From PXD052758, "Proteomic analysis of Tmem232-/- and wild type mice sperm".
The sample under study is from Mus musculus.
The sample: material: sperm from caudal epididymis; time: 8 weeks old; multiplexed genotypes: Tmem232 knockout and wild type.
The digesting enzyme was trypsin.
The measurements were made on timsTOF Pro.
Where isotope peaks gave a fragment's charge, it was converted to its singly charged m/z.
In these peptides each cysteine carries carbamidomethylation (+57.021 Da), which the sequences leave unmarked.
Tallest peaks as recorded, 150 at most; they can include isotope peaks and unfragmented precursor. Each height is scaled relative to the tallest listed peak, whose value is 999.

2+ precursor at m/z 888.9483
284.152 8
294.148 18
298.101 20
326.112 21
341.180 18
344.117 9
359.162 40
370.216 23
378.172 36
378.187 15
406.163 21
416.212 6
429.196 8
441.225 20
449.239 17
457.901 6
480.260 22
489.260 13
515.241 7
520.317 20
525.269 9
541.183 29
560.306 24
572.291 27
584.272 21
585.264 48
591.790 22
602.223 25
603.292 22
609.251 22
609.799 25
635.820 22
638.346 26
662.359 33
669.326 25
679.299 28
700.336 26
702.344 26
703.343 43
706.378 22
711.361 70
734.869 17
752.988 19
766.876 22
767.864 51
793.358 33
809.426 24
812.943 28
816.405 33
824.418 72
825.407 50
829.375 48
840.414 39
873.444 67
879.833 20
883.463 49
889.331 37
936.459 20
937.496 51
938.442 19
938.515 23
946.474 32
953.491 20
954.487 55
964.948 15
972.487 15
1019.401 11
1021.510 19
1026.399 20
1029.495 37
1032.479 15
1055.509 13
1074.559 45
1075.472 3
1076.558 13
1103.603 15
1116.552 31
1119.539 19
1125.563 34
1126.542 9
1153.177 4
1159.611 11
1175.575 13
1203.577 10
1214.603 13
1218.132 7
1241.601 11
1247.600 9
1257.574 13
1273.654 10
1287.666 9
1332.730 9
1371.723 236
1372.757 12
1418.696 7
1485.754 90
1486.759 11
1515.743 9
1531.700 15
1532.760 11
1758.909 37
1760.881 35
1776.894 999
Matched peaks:
489.26	y4
560.31	y5
824.42	y7
937.50	y8
1074.56	y9
1371.72	y12
1485.75	y13
703.34	b7
840.41	b8
953.49	b9
1116.55	b10
1531.70	b14
734.87	y13-NH3++
584.27	b6-H2O
585.26	b6-NH3
936.46	b9-NH3
635.82	b12-H2O++
700.34	b13-NH3++
1776.89	p
449.24	internal-IYTA
1486.76	y13 13C
First choice: GSFNPVTHIYTAQDVK
Estimated probability: 0.99
Mods: none; Chemical formula: C80H121N21O25; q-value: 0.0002; Protein match: Beta-hexosaminidase subunit alpha (Hexa, P29416); Location: 225-240; Organism: Mus musculus; Observed mass: 1775.882 Da